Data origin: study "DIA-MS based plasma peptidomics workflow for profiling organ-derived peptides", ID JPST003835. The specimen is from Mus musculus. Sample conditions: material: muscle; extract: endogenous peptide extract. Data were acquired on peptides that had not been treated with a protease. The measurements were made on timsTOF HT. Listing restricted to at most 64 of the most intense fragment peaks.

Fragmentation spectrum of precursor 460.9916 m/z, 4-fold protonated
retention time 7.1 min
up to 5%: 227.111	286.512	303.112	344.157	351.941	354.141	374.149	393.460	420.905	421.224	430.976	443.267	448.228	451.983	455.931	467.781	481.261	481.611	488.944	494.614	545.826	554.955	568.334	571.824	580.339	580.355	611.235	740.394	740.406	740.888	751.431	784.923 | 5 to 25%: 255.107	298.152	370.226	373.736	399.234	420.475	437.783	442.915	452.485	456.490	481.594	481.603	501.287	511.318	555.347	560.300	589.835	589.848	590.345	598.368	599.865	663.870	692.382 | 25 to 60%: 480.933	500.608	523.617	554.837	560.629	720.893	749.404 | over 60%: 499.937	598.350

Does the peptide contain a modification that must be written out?
None to report.

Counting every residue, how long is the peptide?
A total of 18 residues.

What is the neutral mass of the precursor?
1839.937 Da, where the mass equals 4 times (m/z − 1.00728).

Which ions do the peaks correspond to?
b3-H2O 255.11 | int(GGGM) 303.11 | b4 344.16 | y9+++ 370.23 | y6++ 373.74 | y10+++ 399.23 | y7++ 437.78 | y11+++ 442.92 | prec-H2O++++ 456.49 | y13+++ 480.93 | y14+++ 499.94 | y8++ 511.32 | y15+++ 523.62 | y9-H2O++ 545.83 | y9++ 554.84 | y10-NH3++ 589.84 | y10++ 598.35 | y11++ 663.87 | y12++ 692.38 | y13++ 720.89 | y14-H2O++ 740.39 | y14-NH3++ 740.89 | y14++ 749.40 | y15++ 784.92

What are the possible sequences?
GSQAGGGMSSFKTRVKSR
Estimated probability: 99%